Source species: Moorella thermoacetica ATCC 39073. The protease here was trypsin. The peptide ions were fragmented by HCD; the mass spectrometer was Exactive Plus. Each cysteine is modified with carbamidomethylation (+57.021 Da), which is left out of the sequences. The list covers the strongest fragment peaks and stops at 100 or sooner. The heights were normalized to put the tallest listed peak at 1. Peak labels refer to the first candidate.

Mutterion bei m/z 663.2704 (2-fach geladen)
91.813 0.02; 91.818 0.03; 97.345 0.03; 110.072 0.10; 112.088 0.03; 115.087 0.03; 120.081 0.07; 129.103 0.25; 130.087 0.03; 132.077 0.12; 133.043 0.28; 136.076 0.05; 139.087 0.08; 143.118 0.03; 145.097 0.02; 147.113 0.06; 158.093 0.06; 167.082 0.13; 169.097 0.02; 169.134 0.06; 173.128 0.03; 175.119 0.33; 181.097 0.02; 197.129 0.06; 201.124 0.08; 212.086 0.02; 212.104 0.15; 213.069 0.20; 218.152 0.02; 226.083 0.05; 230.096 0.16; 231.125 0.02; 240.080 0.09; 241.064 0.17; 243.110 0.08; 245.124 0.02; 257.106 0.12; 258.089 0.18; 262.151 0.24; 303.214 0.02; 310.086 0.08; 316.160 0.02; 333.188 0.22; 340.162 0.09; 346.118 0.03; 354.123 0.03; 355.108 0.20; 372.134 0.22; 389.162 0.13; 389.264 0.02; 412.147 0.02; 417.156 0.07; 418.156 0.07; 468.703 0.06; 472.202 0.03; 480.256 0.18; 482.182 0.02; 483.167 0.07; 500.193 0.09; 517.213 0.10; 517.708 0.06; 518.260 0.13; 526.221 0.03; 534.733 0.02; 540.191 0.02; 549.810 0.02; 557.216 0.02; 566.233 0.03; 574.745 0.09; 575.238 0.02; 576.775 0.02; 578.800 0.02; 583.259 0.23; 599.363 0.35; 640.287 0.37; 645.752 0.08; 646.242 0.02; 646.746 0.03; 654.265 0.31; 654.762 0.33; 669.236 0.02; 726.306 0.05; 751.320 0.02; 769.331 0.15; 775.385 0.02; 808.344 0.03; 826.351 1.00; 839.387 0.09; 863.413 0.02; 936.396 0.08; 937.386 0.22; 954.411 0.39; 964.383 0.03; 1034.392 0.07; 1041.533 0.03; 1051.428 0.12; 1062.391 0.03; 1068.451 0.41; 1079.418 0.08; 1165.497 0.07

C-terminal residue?
Arginine, R.

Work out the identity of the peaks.
ion	m/z
y1+ +R	175.12
y2+ +S	262.15
y3+ +A	333.19
y4+ +F	480.26
y5+ +C	640.29
y6+ +E	769.33
y7+ +G	826.35
y8+ +Q	954.41
y9+ +N	1068.45
y9++	534.73
y10+ +P	1165.50
y10++	583.26
b2+ +CP	258.09
b3+ +N	372.13
b4+ +Q	500.19
b5+ +G	557.22
y1-NH3+	158.09
y2-NH3+	245.12
y3-NH3+	316.16
y6-H2O+	751.32
y7-H2O+	808.34
y8-H2O+	936.40
y8-NH3+	937.39
y8-H2O++	468.70
y9-NH3+	1051.43
y9-NH3++	526.22
y10-NH3++	574.75
b2-H2O+	240.08
b3-H2O+	354.12
b3-NH3+	355.11
b4-H2O+	482.18
b4-NH3+	483.17
b5-NH3+	540.19
b6-NH3+	669.24
a1+	133.04
a2+	230.10
precursor-H2O++	654.27
precursor-NH3++	654.76
int PN	212.10
int NQ	243.11
int PNQ	340.16
imm(R-NH3)	112.09
imm(F)	120.08

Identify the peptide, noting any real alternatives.
* CPNQGECFASR: very strong

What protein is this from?
Lipoyl synthase (lipA, Q2RHM6), residues 48 to 58 (shared; other genes: 1).

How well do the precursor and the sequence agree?
With a calculated m/z of 663.2717, the error comes to -2.0 ppm.

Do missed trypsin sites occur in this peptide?
None present.

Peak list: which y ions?
y1, y2, y3, y4, y5, y6, y7, y8, y9 and y10.